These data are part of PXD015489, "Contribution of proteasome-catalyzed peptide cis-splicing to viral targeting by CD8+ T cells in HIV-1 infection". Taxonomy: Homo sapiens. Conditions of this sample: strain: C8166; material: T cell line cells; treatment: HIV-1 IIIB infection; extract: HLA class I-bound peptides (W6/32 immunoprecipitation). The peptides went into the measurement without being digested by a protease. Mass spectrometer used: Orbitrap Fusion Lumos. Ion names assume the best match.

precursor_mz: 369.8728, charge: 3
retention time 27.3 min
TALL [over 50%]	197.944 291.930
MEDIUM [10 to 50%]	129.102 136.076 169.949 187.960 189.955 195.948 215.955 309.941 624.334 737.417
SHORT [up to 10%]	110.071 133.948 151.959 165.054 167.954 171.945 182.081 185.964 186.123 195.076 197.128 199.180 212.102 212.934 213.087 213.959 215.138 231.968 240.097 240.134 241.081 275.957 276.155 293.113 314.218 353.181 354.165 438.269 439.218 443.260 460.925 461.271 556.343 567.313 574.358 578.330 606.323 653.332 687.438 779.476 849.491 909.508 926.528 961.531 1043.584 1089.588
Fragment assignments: imm(Y) at 136.076, y1 at 182.081, b2-H2O at 240.097, b2-NH3 at 241.081, y2-H2O at 293.113, b3-H2O at 353.181, b3-NH3 at 354.165, y3 at 439.218, y4 at 567.313, y5-H2O at 606.323, y5 at 624.334, y6 at 737.417, b7-H2O at 779.476, b8-NH3 at 909.508, b8 at 926.528, y8-H2O at 961.531
Top candidate: QELIGKKEY (confident, 99%)
Modified residues: none; Monoisotopic mass: 1106.5972 Da; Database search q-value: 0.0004; Source protein: Mis18-binding protein 1 (MIS18BP1, Q6P0N0); Location: 582-590; Stretches of unproven order: Q1-L3, K7-E8